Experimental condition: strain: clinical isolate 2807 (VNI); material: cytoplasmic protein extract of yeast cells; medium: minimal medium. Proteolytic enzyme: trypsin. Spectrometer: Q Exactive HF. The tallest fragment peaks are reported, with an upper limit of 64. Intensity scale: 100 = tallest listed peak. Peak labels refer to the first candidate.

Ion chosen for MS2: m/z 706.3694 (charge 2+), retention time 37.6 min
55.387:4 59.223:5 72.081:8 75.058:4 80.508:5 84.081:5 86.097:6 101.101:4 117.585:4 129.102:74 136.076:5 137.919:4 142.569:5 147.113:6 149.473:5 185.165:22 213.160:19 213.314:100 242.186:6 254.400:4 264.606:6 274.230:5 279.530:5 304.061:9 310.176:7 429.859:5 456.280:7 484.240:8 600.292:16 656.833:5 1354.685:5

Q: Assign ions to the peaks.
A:
* 147.11 = y1
* 310.18 = y2
* 484.24 = y4
* 600.29 = y10++
* 656.83 = y11++
* 213.16 = b2
* 456.28 = b4
* 129.10 = y1-H2O
* 185.17 = a2
* 72.08 = imm. V
* 84.08 = imm. K-NH3
* 86.10 = imm. L/I
* 136.08 = imm. Y

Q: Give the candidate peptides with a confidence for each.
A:
#1 VLKDEETISSYK: 99%

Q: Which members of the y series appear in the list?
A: y1, y2, y4, y10 and y11.

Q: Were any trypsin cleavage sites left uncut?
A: The sequence shows 1: after K3.

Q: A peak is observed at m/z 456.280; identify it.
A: At m/z 456.280 the ion is b4, which denotes the first 4 residues (VLKD), charge 1+.

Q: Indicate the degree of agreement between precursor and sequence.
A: The error is 0.0 ppm relative to the theoretical m/z of 706.3694.